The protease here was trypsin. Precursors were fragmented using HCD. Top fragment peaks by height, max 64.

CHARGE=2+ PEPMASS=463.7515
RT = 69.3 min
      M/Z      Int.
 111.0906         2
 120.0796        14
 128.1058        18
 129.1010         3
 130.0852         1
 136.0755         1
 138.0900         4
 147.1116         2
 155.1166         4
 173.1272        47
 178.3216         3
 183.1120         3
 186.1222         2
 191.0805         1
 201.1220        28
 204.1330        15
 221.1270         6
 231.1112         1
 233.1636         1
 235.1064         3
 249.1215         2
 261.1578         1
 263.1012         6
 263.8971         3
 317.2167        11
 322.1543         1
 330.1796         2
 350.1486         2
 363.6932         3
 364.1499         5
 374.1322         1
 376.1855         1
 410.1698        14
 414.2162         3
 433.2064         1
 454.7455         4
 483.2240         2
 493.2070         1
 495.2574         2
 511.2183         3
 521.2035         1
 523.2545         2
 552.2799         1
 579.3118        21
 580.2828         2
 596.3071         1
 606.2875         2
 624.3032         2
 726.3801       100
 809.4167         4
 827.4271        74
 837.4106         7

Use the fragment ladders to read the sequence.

The precursor ion at m/z 463.7515 carries charge 2+, so its neutral mass is 925.488 Da.

In the y series, reading runs from the C-terminus and begins at water plus a proton (19.018):
y1 147.1116: +128.0938 = K
y2 204.1330: +57.0214 = G
y3 317.2167: +113.0837 = L/I
y5 579.3118: +262.0951 = perhaps D + F, or M + M (order unknown)
y6 726.3801: +147.0683 = F
y7 827.4271: +101.0470 = T
Last y ion to MH+: 99.07 = V

Together the steps give VTF{262.0951}LGK, with each open stretch written as its mass. Each L may be isoleucine.

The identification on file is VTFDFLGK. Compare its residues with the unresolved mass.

- DF: calculated 262.095, observed 262.0951
Total: 925.491 Da calculated, 925.488 Da from the precursor.

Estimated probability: 0.99
What each peak is: 147.1116 y1; 204.1330 y2; 317.2167 y3; 579.3118 y5; 726.3801 y6; 363.6932 y6++; 827.4271 y7; 414.2162 y7++; 201.1220 b2; 129.1010 y1-H2O; 130.0852 y1-NH3; 186.1222 y2-H2O; 809.4167 y7-H2O; 183.1120 b2-H2O; 330.1796 b3-H2O; 173.1272 a2; 454.7455 prec-H2O++; 221.1270 TF-CO internal; 231.1112 TF-H2O internal; 233.1636 FL-CO internal; 235.1064 FD-CO internal; 249.1215 TF internal; 261.1578 FL internal; 263.1012 FD internal; 364.1499 TFD internal; 376.1855 DFL internal; 410.1698 FDF internal; 433.2064 DFLG internal; 511.2183 TFDF internal; 523.2545 FDFL internal; 120.0796 immonium F